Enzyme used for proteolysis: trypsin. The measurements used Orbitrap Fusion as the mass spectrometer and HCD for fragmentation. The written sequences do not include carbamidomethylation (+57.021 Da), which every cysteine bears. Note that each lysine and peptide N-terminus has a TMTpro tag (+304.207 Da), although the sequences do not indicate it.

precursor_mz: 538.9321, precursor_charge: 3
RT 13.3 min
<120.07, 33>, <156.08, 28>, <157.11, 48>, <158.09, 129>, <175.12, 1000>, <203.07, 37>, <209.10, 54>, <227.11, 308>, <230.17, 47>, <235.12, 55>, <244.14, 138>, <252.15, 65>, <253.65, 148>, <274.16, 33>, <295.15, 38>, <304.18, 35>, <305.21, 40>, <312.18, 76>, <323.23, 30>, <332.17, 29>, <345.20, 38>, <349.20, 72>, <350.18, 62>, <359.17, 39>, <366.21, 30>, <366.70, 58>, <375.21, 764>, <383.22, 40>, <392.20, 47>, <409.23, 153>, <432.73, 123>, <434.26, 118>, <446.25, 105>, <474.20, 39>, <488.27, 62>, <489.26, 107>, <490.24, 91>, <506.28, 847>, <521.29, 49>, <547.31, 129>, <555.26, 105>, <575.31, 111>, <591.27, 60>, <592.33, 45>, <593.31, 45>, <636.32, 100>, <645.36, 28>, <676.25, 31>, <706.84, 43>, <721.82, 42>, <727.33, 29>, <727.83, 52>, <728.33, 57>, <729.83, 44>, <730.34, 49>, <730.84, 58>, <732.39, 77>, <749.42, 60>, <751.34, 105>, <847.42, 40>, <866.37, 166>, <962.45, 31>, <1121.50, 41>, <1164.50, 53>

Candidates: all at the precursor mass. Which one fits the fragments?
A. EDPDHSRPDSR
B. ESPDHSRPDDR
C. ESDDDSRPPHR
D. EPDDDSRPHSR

Best fit: C
Count the b and y ions that match: 3 for A, 4 for B, 16 for C and 3 for D.

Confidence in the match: 0.99
Explained peaks: {"157.11": "y1-18", "158.09": "y1-17", "175.12": "y1", "203.07": "internal SD", "235.12": "internal PH", "244.14": "internal SR", "253.65": "y4(2+)", "295.15": "y2-17", "305.21": "intact tag", "312.18": "y2", "332.17": "internal PPH", "359.17": "internal DSR", "366.21": "y6-18(2+)", "366.70": "y6-17(2+)", "375.21": "y6(2+)", "392.20": "y3-17", "409.23": "y3", "432.73": "y7(2+)", "434.26": "b1", "474.20": "internal DDSR", "488.27": "y4-18", "489.26": "y4-17", "490.24": "y8(2+)", "506.28": "y4", "521.29": "b2", "555.26": "b7(2+)", "591.27": "y10(2+)", "636.32": "b3", "645.36": "y5-17", "732.39": "y6-17", "749.42": "y6", "751.34": "b4", "847.42": "y7-17", "866.37": "b5", "962.45": "y8-17", "1164.50": "y10-17"}